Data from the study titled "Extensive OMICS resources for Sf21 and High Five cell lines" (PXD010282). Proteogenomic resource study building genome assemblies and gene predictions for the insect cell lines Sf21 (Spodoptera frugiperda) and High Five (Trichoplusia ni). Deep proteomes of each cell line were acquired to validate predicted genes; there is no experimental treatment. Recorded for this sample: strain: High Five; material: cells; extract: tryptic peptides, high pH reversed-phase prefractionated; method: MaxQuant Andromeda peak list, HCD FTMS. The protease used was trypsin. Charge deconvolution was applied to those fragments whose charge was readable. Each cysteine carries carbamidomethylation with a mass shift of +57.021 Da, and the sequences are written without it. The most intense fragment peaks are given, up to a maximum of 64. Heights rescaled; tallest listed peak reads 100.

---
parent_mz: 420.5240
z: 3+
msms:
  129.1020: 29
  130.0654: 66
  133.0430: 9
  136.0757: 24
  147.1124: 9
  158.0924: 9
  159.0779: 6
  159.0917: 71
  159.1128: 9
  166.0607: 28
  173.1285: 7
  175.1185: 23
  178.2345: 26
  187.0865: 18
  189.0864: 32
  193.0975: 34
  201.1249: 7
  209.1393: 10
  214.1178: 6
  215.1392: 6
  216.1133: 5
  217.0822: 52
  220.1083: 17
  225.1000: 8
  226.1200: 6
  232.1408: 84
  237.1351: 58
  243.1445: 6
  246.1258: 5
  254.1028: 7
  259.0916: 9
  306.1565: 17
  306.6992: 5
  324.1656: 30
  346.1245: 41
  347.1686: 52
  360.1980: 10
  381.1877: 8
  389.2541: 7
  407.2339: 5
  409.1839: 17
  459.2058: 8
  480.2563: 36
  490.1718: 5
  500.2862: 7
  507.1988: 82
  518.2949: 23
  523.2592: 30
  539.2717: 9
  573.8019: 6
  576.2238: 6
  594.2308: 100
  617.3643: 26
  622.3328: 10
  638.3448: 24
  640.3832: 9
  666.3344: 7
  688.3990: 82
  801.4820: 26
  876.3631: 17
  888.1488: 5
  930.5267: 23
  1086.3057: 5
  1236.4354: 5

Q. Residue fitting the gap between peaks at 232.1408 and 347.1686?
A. That is a gap of 115.0278, so it matches aspartate (D) (residue mass 115.0269).

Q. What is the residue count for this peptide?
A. It has 11 residues.

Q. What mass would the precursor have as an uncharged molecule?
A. 1258.550 Da, which is the difference m/z − 1.00728 multiplied by 3.

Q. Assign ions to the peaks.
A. 175.1185 (y1 +R), 232.1408 (y2 +G), 347.1686 (y3 +D), 507.1988 (y4 +C), 254.1028 (y4(2+)), 594.2308 (y5 +S), 237.1351 (b2 +VH), 324.1656 (b3 +S), 480.2563 (b5 +VG), 666.3344 (b6 +W), 158.0924 (y1-NH3), 490.1718 (y4-NH3), 576.2238 (y5-H2O), 306.1565 (b3-H2O), 209.1393 (a2), 638.3448 (a6), 225.1000 (int. HS), 381.1877 (int. HSVG), 133.0430 (imm. C(cam)), 159.0917 (imm. W)

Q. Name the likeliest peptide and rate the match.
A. VHSVGWSCDGR, probability 99%

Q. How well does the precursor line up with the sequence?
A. The calculated m/z comes out at 420.5244, for an error of -0.9 ppm.

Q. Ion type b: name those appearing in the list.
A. b2, b3, b5 and b6.